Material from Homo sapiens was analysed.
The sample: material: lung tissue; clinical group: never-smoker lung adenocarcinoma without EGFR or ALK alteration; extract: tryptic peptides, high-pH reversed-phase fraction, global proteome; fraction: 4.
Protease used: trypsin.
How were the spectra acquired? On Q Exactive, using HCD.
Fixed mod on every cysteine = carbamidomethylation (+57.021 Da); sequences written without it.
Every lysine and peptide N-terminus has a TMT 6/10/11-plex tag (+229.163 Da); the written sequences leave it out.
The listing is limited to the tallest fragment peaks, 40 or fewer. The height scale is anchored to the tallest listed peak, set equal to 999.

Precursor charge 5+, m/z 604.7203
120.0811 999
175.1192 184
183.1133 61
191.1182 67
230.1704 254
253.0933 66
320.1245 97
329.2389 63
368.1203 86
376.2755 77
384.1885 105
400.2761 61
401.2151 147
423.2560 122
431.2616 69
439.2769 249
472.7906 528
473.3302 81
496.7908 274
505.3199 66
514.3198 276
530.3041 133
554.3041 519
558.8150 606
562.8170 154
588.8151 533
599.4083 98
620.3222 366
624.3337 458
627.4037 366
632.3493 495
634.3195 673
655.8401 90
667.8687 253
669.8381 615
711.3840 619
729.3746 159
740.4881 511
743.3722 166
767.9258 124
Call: VANILHDDCAFLSAFGDVSKPER, high, 99%
PTMs: only the fixed ones | Theoretical neutral mass: 3018.5639 Da | Precursor mass error: +0.4 ppm | Intensity explained: 80% | Cleavages seen: 20 of 22 | Organism: Homo sapiens | Precursor neutral mass: 3018.565 Da
Assignments: Imm-F at 120.08 | y1+ at 175.12 | intact tag at 230.17 | HD internal at 253.09 | FGD internal at 320.12 | b1+ at 329.24 | HDD internal at 368.12 | y3-NH3+ at 384.19 | b2+ at 400.28 | y3+ at 401.22 | y5++ at 423.26 | b6++ at 439.28 | y6++ at 472.79 | b7++ at 496.79 | b3+ at 514.32 | y7++ at 530.30 | b8++ at 554.30 | y8++ at 558.82 | a4+ at 599.41 | b4+ at 627.40 | y9++ at 632.35 | b9++ at 634.32 | y10++ at 667.87 | b10++ at 669.84 | y11++ at 711.38 | b5+ at 740.49 | b11++ at 743.37 | y12++ at 767.93